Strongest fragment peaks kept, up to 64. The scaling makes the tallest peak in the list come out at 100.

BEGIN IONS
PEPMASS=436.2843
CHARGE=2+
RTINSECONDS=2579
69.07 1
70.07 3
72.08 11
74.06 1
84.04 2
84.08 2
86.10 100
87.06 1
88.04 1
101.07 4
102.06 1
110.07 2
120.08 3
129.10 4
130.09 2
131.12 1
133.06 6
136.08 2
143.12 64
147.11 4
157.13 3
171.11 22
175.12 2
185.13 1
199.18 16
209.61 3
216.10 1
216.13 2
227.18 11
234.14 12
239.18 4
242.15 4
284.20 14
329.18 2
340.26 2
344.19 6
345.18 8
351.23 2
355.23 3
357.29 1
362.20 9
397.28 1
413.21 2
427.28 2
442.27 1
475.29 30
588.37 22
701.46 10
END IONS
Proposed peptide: GLLLLQSK [99%]
Mods: none
Elemental formula: C40H74N10O11
Monoisotopic mass: 870.5539 Da
Error: +0.2 ppm
Backbone bonds with an ion: 6 of 7
Protein match: Lipoprotein (H16_A0813, Q0KDG1)
Protein positions: 141-148
Taxon: Cupriavidus necator
Stretches of unproven order: G1-L2
Peak identities: imm(Q-NH3) 84.04 | imm(K-NH3) 84.08 | imm(L/I) 86.10 | imm(Q) 101.07 | y(1)-H2O 129.10 | y(1)-NH3 130.09 | a(2) 143.12 | y(1) 147.11 | b(2) 171.11 | LL-CO internal 199.18 | QS internal 216.10 | y(2)-H2O 216.13 | LL internal 227.18 | y(2) 234.14 | LQ internal 242.15 | b(3) 284.20 | LQS internal 329.18 | LLL internal 340.26 | y(3)-H2O 344.19 | y(3)-NH3 345.18 | y(6)++ 351.23 | LLQ internal 355.23 | y(3) 362.20 | b(4) 397.28 | p-H2O++ 427.28 | LLQS internal 442.27 | y(4) 475.29 | y(5) 588.37 | y(6) 701.46

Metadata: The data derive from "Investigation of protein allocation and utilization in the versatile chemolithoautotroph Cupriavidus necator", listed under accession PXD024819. In terms of species, the sample is from Cupriavidus necator H16. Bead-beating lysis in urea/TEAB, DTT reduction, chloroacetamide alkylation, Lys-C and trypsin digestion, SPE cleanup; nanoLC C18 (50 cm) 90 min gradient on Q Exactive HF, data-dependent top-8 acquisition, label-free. Experimental condition: strain: H16 (DSM 428); genome: GCA_000009285.2; material: whole cells; setting: chemostat steady state; medium: minimal medium, ammonium limitation (fructose carbon source); dilution rate: 0.20 per hour. Digested with trypsin. Acquisition: HCD on Q Exactive HF.